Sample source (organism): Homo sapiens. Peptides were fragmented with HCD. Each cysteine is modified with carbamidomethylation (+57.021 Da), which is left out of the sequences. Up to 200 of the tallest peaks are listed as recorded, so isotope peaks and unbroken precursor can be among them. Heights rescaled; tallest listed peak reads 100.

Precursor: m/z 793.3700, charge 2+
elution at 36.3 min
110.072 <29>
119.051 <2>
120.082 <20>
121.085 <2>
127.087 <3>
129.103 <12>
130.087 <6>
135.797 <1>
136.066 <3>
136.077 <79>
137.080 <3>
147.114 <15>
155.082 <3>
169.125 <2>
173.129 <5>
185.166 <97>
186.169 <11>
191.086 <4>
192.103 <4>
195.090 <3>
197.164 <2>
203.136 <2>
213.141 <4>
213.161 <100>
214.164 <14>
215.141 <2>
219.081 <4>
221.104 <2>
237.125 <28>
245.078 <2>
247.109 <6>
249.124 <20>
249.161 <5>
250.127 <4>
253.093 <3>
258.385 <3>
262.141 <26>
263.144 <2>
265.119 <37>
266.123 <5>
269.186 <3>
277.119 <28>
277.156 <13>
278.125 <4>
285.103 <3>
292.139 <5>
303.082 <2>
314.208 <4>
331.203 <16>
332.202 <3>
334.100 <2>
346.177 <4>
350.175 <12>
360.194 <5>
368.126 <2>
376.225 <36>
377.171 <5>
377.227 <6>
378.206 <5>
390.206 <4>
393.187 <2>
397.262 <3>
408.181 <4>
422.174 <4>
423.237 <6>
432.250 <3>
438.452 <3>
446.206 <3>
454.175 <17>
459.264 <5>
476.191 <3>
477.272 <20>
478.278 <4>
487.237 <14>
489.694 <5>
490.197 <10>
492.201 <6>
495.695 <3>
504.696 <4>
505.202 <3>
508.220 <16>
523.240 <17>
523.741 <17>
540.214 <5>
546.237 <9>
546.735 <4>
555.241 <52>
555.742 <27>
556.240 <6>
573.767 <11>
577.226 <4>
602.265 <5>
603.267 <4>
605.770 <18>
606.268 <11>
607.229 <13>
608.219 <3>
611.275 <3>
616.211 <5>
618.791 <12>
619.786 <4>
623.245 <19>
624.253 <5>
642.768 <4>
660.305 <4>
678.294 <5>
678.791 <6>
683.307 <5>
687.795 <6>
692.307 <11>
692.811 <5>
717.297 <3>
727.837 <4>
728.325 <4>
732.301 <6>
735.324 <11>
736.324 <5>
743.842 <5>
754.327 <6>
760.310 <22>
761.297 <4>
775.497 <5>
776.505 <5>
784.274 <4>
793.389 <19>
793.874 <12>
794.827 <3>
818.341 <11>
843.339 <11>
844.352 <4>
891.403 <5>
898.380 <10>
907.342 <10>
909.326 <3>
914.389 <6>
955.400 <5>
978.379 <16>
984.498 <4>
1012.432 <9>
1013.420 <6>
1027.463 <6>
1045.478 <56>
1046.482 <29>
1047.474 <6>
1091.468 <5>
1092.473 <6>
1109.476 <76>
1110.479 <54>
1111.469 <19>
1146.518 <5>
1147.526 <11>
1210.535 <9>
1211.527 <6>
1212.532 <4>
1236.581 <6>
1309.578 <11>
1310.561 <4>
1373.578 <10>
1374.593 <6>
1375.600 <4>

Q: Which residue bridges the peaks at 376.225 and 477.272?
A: With a residue mass of 101.048, threonine (T) matches the gap of 101.047.

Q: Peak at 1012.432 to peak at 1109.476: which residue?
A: Observed 97.044, residue mass 97.053, matched to proline (P).

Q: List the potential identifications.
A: {"VLYTPGHTDDHM[Oxidation]AL": 0.90}

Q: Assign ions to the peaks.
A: 213.161 b2, 185.166 a2, 136.077 Imm-Y, 1109.476 y10, 1045.478 y10-CH4SO, 1110.479 y10 iso1, 555.241 y10^2+, 265.119 int(YT), 376.225 b3, 1046.482 y10-CH4SO iso1, 110.072 Imm-H, 237.125 int(YT-CO), 555.742 y10^2+ iso1, 477.272 b4, 623.245 int(PGHTDD), 605.770 y11^2+, 523.240 y10-CH4SO^2+, 523.741 y10-CH4SO^2+ iso1, 508.220 int(PGHTD), 214.164 b2 iso1, 487.237 y4, 277.156 int(LY), 618.791 b11^2+, 350.175 y3, 692.307 b12^2+, 573.767 y11-CH4SO^2+, 818.341 y7, 606.268 y11^2+ iso1, 186.169 a2 iso1, 1373.578 y12, 1210.535 y11, 1012.432 y9, 546.237 y10-H2O^2+, 556.240 y10^2+ iso2, 377.227 b3 iso1, 1092.473 y10-H2O iso1, 247.109 int(YT-H2O), 423.237 y4-CH4SO, 678.791 y12-H2O^2+ iso1, 1236.581 b11, 602.265 y5, 692.811 b12^2+ iso1, 378.206 int(LYT), 249.161 int(LY-CO), 955.400 y8, 683.307 b12-H2O^2+, 743.842 y13^2+, 459.264 b4-H2O, 678.294 y12-H2O^2+, 360.194 int(LYT-H2O), 266.123 int(YT) iso1, 1091.468 y10-H2O, 891.403 y8-CH4SO, 624.253 int(PGHTDD) iso1, 546.735 y10-H2O^2+ iso1, 219.081 int(M[Oxidation]A), 984.498 b9, 478.278 b4 iso1, 727.837 b13^2+, 191.086 int(M[Oxidation]A-CO), 603.267 y5 iso1, 717.297 y6, 137.080 Imm-Y iso1, 195.090 int(GH), 253.093 int(DH), 155.082 int(PG), 285.103 int(HM[Oxidation]), 127.087 int(PG-CO), 368.126 int(DDH)

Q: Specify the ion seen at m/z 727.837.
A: The ion observed at m/z 727.837 is b13^2+. It represents the first 13 residues (VLYTPGHTDDHMA), charge 2+.

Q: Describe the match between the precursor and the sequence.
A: Against the calculated m/z of 793.3694, the error is +0.8 ppm.

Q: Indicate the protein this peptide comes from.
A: Endoribonuclease LACTB2 (LACTB2, Q53H82), residues 139 to 152.

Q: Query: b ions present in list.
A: b2, b3, b4, b9, b11, b12 and b13.